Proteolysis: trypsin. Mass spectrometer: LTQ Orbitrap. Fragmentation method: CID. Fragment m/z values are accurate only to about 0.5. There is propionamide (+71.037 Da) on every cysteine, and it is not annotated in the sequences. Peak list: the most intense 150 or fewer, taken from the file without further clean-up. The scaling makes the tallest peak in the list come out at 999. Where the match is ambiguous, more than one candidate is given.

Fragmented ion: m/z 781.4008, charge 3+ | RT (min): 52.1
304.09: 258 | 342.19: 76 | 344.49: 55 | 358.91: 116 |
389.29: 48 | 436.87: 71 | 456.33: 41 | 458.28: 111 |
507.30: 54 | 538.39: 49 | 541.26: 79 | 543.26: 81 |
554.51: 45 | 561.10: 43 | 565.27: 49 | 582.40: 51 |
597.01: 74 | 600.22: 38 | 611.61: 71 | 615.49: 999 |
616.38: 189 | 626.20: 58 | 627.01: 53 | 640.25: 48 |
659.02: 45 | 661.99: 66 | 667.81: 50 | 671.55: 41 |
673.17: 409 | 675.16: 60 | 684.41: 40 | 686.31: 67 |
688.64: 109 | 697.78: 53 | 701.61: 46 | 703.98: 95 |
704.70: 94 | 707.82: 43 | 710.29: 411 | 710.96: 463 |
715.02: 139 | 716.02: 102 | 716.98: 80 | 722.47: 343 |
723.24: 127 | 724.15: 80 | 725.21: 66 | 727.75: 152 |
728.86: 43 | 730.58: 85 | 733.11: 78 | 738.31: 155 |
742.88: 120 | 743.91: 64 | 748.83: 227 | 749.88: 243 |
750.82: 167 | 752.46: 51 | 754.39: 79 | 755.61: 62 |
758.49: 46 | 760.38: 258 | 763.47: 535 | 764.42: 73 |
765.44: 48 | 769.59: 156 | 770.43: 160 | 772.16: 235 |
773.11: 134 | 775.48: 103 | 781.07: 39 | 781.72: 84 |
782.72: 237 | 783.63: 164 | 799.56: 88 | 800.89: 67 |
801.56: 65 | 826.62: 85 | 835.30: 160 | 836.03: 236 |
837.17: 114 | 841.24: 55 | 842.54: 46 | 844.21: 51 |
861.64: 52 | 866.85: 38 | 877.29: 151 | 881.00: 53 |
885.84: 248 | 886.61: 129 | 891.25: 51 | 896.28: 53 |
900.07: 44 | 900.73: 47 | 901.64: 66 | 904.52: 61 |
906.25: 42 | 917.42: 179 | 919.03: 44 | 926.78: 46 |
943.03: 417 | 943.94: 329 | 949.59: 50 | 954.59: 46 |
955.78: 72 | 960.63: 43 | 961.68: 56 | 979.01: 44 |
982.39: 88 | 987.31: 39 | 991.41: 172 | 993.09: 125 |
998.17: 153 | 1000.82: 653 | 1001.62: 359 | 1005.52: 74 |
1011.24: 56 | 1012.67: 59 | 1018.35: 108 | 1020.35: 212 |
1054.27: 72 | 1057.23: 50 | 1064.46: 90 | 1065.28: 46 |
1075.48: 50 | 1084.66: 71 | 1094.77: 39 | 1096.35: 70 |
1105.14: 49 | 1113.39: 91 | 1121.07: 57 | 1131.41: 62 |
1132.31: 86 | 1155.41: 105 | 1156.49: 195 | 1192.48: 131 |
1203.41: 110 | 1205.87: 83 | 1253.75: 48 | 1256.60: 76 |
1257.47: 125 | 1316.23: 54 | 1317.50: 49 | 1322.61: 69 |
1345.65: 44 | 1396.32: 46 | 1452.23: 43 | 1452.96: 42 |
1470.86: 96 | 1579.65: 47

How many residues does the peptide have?
Length: 21 residues.

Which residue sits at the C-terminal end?
R = arginine.

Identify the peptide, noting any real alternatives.
* VDKDNTIIVDGQGDRAIVEER (confidence 99%)

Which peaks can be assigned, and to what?
304.09 (y2), 358.91 (y6 2+), 615.49 (y11 2+), 722.47 (y13 2+), 885.84 (y16 2+), 943.03 (y17 2+), 1000.82 (y18 2+), 1064.46 (y19 2+), 710.29 (y19 3+), 458.28 (b4), 1470.86 (b14), 543.26 (b15 3+), 1020.35 (b19 2+), 826.62 (y15-H2O 2+), 673.17 (y12 2+ or b6), 775.48 (precursor-H2O 3+)

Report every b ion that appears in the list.
b4, b14, b15 and b19.

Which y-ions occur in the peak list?
y2, y6, y11, y13, y16, y17, y18 and y19.

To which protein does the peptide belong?
Chaperonin GroEL (groL, A0A4P9CBZ7), residues 323 to 343.

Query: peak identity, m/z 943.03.
What appears at m/z 943.03 is y17 2+, namely the last 17 residues (NTIIVDGQGDRAIVEER), charge 2+.